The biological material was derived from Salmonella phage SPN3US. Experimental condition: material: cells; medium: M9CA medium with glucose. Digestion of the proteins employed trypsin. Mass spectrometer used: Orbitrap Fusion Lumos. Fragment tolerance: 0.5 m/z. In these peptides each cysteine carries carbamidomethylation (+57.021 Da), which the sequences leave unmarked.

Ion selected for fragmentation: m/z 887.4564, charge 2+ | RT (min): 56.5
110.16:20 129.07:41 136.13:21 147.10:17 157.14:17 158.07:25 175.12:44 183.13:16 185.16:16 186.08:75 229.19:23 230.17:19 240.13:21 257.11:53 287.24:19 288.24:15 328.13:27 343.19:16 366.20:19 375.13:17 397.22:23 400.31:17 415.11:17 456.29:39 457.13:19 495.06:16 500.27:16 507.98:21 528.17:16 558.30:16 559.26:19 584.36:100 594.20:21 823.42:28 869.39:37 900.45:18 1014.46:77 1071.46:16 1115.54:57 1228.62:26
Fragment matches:
157.14: y1-18
158.07: a2 or y1-17
175.12: y1
186.08: b2
229.19: a3
240.13: b3-17
257.11: b3
328.13: b4
397.22: b5-18
415.11: b5
456.29: y4
507.98: y8^2
528.17: b6-18
558.30: y9^2
584.36: y5
900.45: y7-17
1014.46: y8
1115.54: y9
1228.62: y10
ID: NAAASMITPW(diox)DKPAIR
ID confidence: good
Runners-up: none
Formula: C77H124N22O24S; Error: +5.8 ppm; Protein's organism: Salmonella phage